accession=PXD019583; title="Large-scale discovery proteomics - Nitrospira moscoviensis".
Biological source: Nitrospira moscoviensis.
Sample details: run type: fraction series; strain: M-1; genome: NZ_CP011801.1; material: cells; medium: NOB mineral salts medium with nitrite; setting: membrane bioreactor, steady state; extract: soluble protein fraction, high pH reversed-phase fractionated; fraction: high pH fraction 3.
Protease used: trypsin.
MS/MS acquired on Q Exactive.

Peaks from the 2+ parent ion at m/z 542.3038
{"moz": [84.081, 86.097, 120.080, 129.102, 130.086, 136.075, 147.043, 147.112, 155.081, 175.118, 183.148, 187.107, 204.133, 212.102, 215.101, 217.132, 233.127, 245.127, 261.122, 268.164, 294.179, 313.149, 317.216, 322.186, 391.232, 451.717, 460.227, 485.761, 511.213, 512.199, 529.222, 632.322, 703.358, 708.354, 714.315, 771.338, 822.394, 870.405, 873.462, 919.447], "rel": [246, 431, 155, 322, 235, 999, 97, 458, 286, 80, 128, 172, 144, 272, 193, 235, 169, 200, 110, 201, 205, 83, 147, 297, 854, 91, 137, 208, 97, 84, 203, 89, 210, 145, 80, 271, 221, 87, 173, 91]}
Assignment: LPGIAAEDIGK
Est. probability: 99%
Mods: none; Bond coverage: 8 of 10; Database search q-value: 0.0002; Protein: NmrA-like family domain-containing protein 1 (NMRAL, A0A0K2GHQ7); Measured neutral mass: 1082.593 Da; Order taken from the database: A6-D8
What each peak is: immonium K-NH3 84.081 | immonium L/I 86.097 | y1-H2O 129.102 | y1-NH3 130.086 | y1 147.112 | a2 183.148 | y2-NH3 187.107 | y2 204.133 | b3 268.164 | y3 317.216 | y10^2 485.761 | y6 632.322 | y7 703.358 | y9 873.462